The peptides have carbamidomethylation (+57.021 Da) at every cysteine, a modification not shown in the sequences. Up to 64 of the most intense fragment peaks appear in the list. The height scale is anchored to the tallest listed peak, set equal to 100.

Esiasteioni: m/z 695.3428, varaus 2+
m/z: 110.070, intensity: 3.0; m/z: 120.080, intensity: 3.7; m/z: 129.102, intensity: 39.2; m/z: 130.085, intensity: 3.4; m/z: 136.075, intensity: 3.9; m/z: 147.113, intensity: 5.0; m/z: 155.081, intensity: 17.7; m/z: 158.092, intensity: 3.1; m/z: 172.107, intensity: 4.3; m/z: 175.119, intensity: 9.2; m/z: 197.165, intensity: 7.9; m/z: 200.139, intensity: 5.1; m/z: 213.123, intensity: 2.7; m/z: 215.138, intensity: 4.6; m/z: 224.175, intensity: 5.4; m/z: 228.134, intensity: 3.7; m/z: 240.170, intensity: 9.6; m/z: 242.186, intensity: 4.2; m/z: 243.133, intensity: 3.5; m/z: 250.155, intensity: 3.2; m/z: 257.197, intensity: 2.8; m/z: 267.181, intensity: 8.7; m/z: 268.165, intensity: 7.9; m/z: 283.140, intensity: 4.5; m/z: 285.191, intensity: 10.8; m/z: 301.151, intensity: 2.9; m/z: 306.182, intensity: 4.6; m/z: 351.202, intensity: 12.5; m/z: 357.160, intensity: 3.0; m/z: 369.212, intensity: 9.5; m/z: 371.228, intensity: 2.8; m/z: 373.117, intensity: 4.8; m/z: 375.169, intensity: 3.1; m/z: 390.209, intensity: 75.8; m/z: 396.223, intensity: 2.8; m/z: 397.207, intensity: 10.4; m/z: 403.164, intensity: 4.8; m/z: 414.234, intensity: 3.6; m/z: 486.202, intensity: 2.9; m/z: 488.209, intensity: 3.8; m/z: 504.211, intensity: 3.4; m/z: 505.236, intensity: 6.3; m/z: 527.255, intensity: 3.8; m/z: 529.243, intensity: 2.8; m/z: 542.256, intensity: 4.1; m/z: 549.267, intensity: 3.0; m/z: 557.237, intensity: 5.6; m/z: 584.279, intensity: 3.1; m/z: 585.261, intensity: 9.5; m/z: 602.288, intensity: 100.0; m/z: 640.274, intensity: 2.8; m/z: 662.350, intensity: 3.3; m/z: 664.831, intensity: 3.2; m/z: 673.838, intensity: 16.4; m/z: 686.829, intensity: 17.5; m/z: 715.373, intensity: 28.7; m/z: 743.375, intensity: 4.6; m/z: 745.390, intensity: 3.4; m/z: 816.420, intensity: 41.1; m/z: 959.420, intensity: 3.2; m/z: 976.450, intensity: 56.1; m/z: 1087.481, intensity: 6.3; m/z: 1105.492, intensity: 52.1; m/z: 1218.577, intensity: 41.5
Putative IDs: {"(+43.01)-KLECTLPDGTGR": 0.99}
Modifications: carbamylation on the N-terminus
Source protein: Nidogen-2 (NID2, Q14112)
Organism: Homo sapiens
Order not fixed by the main ion series: G9-G11
Ions assigned:
- y1, 175.119
- y4, 390.209
- y5, 505.236
- y6, 602.288
- y7, 715.373
- y8, 816.420
- y9, 976.450
- y10, 1105.492
- y11, 1218.577
- b1, 172.107
- b2, 285.191
- b3, 414.234
- y1-NH3, 158.092
- y5-NH3, 488.209
- y6-H2O, 584.279
- y6-NH3, 585.261
- y9-NH3, 959.420
- y10-H2O, 1087.481
- b2-H2O, 267.181
- b2-NH3, 268.165
- b3-H2O, 396.223
- b3-NH3, 397.207
- b4-NH3, 557.237
- a2, 257.197
- p-NH3^2, 686.829
- internal TL, 215.138
- internal LE, 243.133
- internal CTL-H2O, 357.160
- internal CTL, 375.169
- internal LEC, 403.164
- internal LECT, 504.211

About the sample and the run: Sample: Homo sapiens. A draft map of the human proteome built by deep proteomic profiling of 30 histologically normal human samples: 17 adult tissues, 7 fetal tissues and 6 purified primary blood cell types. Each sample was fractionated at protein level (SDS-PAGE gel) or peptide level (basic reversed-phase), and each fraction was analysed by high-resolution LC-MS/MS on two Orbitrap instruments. Sample details: clinical group: histologically normal; time: adult; material: prostate; extract: basic reversed-phase peptide fractionation; method: basic reversed-phase fractionation, LTQ Orbitrap Elite; fraction: 23. Proteins were proteolysed with trypsin. Fragmentation: HCD.